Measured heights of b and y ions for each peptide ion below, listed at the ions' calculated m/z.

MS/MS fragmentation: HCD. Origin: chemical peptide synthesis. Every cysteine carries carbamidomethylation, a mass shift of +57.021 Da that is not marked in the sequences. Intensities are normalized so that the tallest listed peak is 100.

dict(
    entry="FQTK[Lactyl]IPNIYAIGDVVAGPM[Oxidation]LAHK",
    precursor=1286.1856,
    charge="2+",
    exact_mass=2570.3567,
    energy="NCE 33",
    MZ=[276.134, 284.172, 355.209, 377.182, 468.293, 577.298, 577.305, 690.382, 712.381, 769.403, 840.440, 939.508, 941.498, 1014.562, 1038.576, 1153.603, 1210.625, 1323.709, 1394.746, 1557.809, 1670.893, 1784.936, 1881.989],
    h=[100, 12, 8, 36, 8, 56, 56, 19, 24, 40, 37, 20, 5, 5, 22, 6, 40, 18, 20, 26, 5, 4, 48],
    label=["b2", "y2", "y3", "b3", "y4", "b4", "y11^2", "b5", "y6", "y7", "y8", "y9", "y18^2", "b8", "y10", "y11", "y12", "y13", "y14", "y15", "y16", "y17", "y18"]
)

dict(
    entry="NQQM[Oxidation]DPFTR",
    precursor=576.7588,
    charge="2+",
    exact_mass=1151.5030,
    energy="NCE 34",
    MZ=[175.119, 243.109, 260.648, 276.167, 371.167, 423.235, 518.203, 520.288, 633.230, 782.350, 910.409],
    h=[18, 17, 3, 6, 6, 3, 1, 100, 2, 22, 24],
    label=["y1", "b2", "y4^2", "y2", "b3", "y3", "b4", "y4", "b5", "y6", "y7"]
)

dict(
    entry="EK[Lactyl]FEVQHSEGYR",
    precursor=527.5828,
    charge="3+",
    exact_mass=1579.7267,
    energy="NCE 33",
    MZ=[175.119, 330.166, 338.182, 374.672, 395.204, 438.702, 477.234, 488.236, 524.246, 552.757, 611.278, 626.291, 726.349, 748.337, 876.396, 975.464, 1104.507],
    h=[43, 17, 7, 45, 31, 12, 8, 42, 23, 37, 91, 83, 5, 100, 41, 28, 6],
    label=["y1", "b2", "y2", "y6^2", "y3", "y7^2", "b3", "y8^2", "y4", "y9^2", "y5", "y10^2", "y11^2", "y6", "y7", "y8", "y9"]
)

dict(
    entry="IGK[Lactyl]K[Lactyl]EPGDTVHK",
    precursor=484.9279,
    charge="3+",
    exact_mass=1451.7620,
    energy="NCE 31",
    MZ=[147.113, 171.113, 192.124, 242.648, 284.172, 286.176, 300.161, 350.697, 371.229, 377.198, 399.224, 441.719, 541.777, 571.345, 599.315, 641.836, 656.336, 670.346, 700.388, 753.389, 882.432, 1082.548],
    h=[50, 24, 4, 5, 62, 24, 2, 24, 61, 99, 9, 1, 7, 39, 30, 4, 44, 16, 20, 100, 21, 10],
    label=["y1", "b2", "y3^2", "y4^2", "y2", "b4^2", "y5^2", "b5^2", "b3", "y7^2", "b6^2", "y8^2", "y9^2", "b4", "y5", "y10^2", "y6", "y11^2", "b5", "y7", "y8", "y9"]
)

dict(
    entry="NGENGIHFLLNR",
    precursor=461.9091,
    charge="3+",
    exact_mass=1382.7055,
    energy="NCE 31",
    MZ=[172.072, 175.119, 201.627, 289.162, 301.114, 331.703, 400.232, 402.246, 415.157, 435.199, 456.774, 485.285, 515.330, 542.307, 548.283, 606.828, 635.339, 662.398, 799.457, 912.541, 969.563, 1083.606, 1095.558],
    h=[41, 37, 1, 30, 13, 3, 100, 62, 2, 2, 13, 43, 63, 77, 4, 11, 42, 92, 71, 5, 4, 2, 2],
    label=["b2", "y1", "y3^2", "y2", "b3", "y5^2", "y6^2", "y3", "b4", "b8^2", "y7^2", "y8^2", "y4", "y9^2", "b10^2", "y10^2", "y11^2", "y5", "y6", "y7", "y8", "y9", "b10"]
)

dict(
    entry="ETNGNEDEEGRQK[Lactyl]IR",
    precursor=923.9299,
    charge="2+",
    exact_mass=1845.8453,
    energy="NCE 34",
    MZ=[175.119, 231.098, 345.140, 402.162],
    h=[37, 17, 76, 100],
    label=["y1", "b2", "b3", "b4"]
)

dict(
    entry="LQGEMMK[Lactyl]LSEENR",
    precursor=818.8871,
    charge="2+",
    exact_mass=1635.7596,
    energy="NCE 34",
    MZ=[175.119, 242.150, 289.162, 299.171, 418.204, 428.214, 474.243, 539.763, 547.247, 559.254, 634.279, 690.295, 747.363, 762.345, 890.411, 947.479, 1078.520, 1209.560, 1338.603, 1395.624, 1523.683],
    h=[13, 26, 16, 11, 11, 5, 1, 1, 10, 1, 45, 1, 49, 2, 1, 44, 46, 44, 11, 100, 2],
    label=["y1", "b2", "y2", "b3", "y3", "b4", "y7^2", "y8^2", "y4", "b5", "y5", "b6", "y6", "y12^2", "b7", "y7", "y8", "y9", "y10", "y11", "y12"]
)

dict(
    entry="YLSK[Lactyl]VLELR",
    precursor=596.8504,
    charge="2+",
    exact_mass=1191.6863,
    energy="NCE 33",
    MZ=[175.119, 277.155, 288.203, 364.187, 415.261, 417.246, 458.777, 515.319, 530.330, 564.303, 629.398, 829.514, 916.546, 1029.630],
    h=[41, 14, 45, 2, 3, 9, 3, 1, 42, 1, 36, 15, 100, 10],
    label=["y1", "b2", "y2", "b3", "y6^2", "y3", "y7^2", "y8^2", "y4", "b4", "y5", "y6", "y7", "y8"]
)

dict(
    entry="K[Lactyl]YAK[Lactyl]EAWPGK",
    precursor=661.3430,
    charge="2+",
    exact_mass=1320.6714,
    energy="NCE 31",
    MZ=[147.113, 204.134, 301.187, 364.187, 435.224, 487.266, 511.253, 558.303, 561.285, 588.290, 687.346, 764.383, 835.420, 887.462, 958.499, 1121.563, 1175.573],
    h=[55, 12, 100, 11, 21, 14, 2, 9, 3, 5, 6, 2, 10, 10, 29, 15, 1],
    label=["y1", "y2", "y3", "b2", "b3", "y4", "b7^2", "y5", "y9^2", "b9^2", "y6", "b5", "b6", "y7", "y8", "y9", "b9"]
)

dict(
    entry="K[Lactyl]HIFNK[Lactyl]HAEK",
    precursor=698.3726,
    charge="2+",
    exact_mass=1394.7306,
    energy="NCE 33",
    MZ=[147.113, 276.155, 338.182, 347.193, 451.266, 484.251, 525.280, 560.799, 598.315, 625.320, 684.367, 712.378, 798.410, 912.494, 945.479, 1049.553, 1058.563, 1120.590, 1195.622, 1249.632],
    h=[6, 7, 100, 17, 28, 14, 20, 10, 24, 15, 9, 9, 12, 15, 44, 6, 52, 4, 6, 3],
    label=["y1", "y2", "b2", "y3", "b3", "y4", "b7^2", "b8^2", "y9^2", "b9^2", "y5", "b5", "y6", "b6", "y7", "b7", "y8", "b8", "y9", "b9"]
)

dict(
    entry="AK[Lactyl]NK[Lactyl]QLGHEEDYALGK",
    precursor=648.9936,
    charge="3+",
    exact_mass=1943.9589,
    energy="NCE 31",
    MZ=[147.113, 204.134, 272.160, 276.163, 317.218, 357.693, 386.203, 388.255, 511.275, 531.249, 551.319, 559.759, 575.796, 586.320, 616.301, 666.346, 680.331, 697.831, 714.378, 779.363, 780.389, 795.388, 827.462, 837.410, 871.423, 884.484, 924.431, 937.468, 1061.490, 1118.511, 1150.585, 1231.595, 1359.654, 1559.770, 1628.755, 1673.813],
    h=[32, 90, 73, 2, 36, 2, 11, 16, 1, 16, 19, 27, 1, 8, 16, 9, 8, 8, 1, 8, 29, 14, 1, 100, 7, 1, 21, 7, 6, 21, 1, 11, 10, 1, 1, 1],
    label=["y1", "y2", "b2", "y5^2", "y3", "b5^2", "b3", "y4", "b8^2", "y9^2", "y5", "y10^2", "b9^2", "b4", "y11^2", "y6", "y12^2", "b11^2", "b5", "b12^2", "y13^2", "y7", "b6", "y14^2", "b14^2", "b7", "y8", "y15^2", "y9", "y10", "b9", "y11", "y12", "y13", "b13", "y14"]
)

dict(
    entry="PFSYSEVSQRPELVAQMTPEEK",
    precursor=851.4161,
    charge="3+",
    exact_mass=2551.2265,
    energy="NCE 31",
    MZ=[147.113, 245.128, 276.155, 332.160, 467.221, 495.224, 502.251, 516.755, 582.256, 591.283, 603.298, 704.331, 711.298, 734.339, 760.873, 764.395, 810.367, 828.425, 862.398, 871.941, 897.399, 909.955, 921.475, 933.435, 985.996, 1025.999, 1029.512, 1032.503, 1074.525, 1111.044, 1154.560, 1228.094, 1274.630, 1371.682, 1619.806, 1690.844],
    h=[31, 58, 30, 39, 21, 9, 82, 1, 7, 10, 12, 3, 6, 11, 4, 5, 4, 10, 5, 9, 2, 7, 27, 15, 11, 1, 43, 13, 2, 37, 100, 19, 1, 4, 2, 1],
    label=["y1", "b2", "y2", "b3", "y8^2", "b4", "y4", "y9^2", "b5", "b10^2", "y5", "b12^2", "b6", "y6", "b13^2", "y13^2", "b7", "y14^2", "y7", "y15^2", "b8", "b16^2", "y16^2", "y8", "y17^2", "b18^2", "y18^2", "y9", "b19^2", "y19^2", "y20^2", "y21^2", "y11", "y12", "b14", "b15"]
)

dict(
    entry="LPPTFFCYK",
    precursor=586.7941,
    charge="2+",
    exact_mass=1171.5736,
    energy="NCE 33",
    MZ=[147.113, 211.144, 310.176, 470.207, 481.726, 530.252, 617.275, 764.344, 865.391, 962.444, 1059.497],
    h=[8, 17, 6, 17, 24, 64, 14, 15, 20, 100, 7],
    label=["y1", "b2", "y2", "y3", "y7^2", "y8^2", "y4", "y5", "y6", "y7", "y8"]
)

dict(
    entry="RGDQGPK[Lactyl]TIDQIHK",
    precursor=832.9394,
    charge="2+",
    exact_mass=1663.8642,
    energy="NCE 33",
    MZ=[147.113, 284.172, 329.157, 397.256, 456.730, 457.215, 513.272, 514.237, 525.314, 570.786, 611.290, 634.815, 640.341, 691.357, 753.425, 759.887, 811.406, 854.473, 912.453, 1025.537, 1140.564, 1151.642, 1268.623, 1336.722, 1381.707, 1518.766],
    h=[11, 99, 44, 9, 15, 8, 2, 7, 15, 9, 2, 7, 10, 7, 5, 27, 25, 3, 13, 17, 93, 3, 61, 10, 100, 4],
    label=["y1", "y2", "b3", "y3", "b8^2", "b4", "b9^2", "b5", "y4", "b10^2", "b6", "b11^2", "y5", "b12^2", "y6", "b13^2", "b7", "y7", "b8", "b9", "b10", "y9", "b11", "y11", "b12", "b13"]
)